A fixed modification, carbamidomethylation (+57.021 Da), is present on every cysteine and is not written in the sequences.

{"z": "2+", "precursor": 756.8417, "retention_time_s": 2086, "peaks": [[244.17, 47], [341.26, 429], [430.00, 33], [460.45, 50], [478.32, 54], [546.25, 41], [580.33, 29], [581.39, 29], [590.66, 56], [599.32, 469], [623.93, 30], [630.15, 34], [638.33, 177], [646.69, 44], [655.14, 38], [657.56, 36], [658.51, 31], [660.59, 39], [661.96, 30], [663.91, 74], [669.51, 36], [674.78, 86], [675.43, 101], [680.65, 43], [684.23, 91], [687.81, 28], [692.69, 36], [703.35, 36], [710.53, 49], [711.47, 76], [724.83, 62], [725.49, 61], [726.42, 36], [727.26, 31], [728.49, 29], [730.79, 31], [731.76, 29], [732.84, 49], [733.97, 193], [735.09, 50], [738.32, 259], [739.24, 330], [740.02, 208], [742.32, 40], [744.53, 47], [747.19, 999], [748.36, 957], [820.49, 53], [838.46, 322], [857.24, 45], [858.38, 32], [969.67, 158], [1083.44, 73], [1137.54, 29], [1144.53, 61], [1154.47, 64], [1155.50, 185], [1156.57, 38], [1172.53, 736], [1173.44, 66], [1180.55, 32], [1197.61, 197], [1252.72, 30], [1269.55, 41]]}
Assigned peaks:
| m/z | ion |
|---|---|
| 244.17 | y2 +PK |
| 341.26 | y3 +P |
| 478.32 | y4 +H |
| 638.33 | y5 +C |
| 838.46 | y7 +SI |
| 969.67 | y8 +M |
| 1083.44 | y9 +N |
| 1197.61 | y10 +N |
| 599.32 | y10^2+ |
| 663.91 | y11^2+ +E |
| 675.43 | b5 |
| 1172.53 | b9 |
| 1269.55 | b10 +P |
| 684.23 | b11^2+ +P |
| 820.49 | y7-H2O |
| 1180.55 | y10-NH3 |
| 1154.47 | b9-H2O |
| 1155.50 | b9-NH3 |
| 674.78 | b11-H2O^2+ |
| 1144.53 | a9 |
| 1156.57 | b9-NH3 iso1 |
| 1173.44 | b9 iso1 |
Best hit: WENNMSICHPPK, probability 99%
Formula: C65H97N19O19S2
Calculated monoisotopic mass: 1511.6650 Da
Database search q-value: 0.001
Protein match: DNA topoisomerase 2 (TOP2, P06786)
Protein positions: 173-184
Organism: Saccharomyces cerevisiae
Residues the ladder does not order: S6-I7

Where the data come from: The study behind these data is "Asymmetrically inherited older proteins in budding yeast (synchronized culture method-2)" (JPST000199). Origin (species): Saccharomyces cerevisiae. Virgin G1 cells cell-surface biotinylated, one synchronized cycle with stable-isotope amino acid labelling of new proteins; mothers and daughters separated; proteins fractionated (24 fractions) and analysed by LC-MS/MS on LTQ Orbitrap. The protease here was trypsin. Recorded on LTQ Orbitrap. Expect fragment mass errors of up to 0.5 m/z.